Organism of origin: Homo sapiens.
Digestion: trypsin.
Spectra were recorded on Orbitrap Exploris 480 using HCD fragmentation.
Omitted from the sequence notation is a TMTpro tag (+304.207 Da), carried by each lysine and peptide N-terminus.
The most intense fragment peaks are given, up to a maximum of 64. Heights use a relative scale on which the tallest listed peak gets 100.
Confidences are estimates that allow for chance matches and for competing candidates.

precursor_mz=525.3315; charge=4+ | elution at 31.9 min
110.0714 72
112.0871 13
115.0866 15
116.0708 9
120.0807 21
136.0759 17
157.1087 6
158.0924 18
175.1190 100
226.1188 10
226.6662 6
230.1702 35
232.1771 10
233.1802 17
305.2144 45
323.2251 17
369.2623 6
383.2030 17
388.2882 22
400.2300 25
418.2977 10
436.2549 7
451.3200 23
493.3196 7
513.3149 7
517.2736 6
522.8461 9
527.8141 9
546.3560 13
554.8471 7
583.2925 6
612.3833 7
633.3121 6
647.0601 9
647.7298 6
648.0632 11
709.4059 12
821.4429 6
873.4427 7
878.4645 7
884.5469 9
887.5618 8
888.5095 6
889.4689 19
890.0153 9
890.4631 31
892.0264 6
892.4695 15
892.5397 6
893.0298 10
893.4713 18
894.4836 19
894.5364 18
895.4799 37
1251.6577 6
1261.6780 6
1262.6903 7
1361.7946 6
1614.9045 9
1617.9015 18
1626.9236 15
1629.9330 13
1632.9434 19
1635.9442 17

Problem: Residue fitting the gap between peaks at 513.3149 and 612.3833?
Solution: Gap: 99.0684 | Match: valine (V) | Residue mass: 99.0684

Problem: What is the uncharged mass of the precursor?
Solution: That works out to 2097.297 Da: (m/z − 1.00728) × 4.

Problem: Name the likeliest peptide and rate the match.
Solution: KMADKVLPQR (secure, 99%)

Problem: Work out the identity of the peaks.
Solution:
112.0871,immonium R-NH3
157.1087,y1-H2O
158.0924,y1-NH3
175.1190,y1
305.2144,whole tag
369.2623,b1^2+
383.2030,y3-NH3
400.2300,y3
513.3149,y4
522.8461,y6^2+
527.8141,b4^2+
612.3833,y5
1361.7946,y9

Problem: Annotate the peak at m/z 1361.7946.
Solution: What appears at m/z 1361.7946 is y9, namely the last 9 residues (MADKVLPQR), charge 1+.

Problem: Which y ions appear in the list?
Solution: y1, y3, y4, y5, y6 and y9.

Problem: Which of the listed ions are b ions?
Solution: b1 and b4.